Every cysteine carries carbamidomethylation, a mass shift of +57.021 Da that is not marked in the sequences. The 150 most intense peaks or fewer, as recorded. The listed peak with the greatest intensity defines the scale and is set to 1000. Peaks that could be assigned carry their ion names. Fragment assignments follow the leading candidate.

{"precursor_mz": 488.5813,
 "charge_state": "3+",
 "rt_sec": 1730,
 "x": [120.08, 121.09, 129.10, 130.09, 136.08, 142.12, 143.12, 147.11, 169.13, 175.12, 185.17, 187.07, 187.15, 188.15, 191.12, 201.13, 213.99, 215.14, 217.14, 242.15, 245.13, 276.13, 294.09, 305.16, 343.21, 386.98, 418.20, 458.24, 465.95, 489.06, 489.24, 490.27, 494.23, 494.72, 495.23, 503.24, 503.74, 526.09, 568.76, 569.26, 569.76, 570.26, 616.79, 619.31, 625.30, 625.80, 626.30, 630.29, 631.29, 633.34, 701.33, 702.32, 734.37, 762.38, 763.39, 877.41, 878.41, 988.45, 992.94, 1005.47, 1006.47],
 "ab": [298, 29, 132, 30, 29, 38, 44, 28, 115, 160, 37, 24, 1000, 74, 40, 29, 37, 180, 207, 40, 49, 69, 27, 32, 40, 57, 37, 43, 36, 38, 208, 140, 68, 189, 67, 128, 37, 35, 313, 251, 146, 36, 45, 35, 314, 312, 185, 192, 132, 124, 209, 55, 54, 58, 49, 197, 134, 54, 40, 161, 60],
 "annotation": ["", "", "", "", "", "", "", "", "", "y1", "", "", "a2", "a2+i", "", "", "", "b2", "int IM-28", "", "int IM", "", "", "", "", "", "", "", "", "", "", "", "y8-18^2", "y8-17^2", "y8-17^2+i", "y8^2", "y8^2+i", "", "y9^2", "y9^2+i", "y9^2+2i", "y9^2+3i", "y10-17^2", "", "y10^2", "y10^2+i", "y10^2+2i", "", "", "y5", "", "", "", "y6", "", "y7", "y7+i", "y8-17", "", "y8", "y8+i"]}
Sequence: TIIMQDESKENR, confident
PTMs: none
Chemical formula: C59H102N18O23S
Calculated mass: 1462.7086 Da
Precursor mass error: +9.2 ppm
Intensity explained: 65%
Backbone bonds with an ion: 7 of 11
Residues the ladder does not order: T1-I2, S8-N11

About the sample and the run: The material is from Homo sapiens. The digestion used trypsin. Precursors were fragmented using HCD.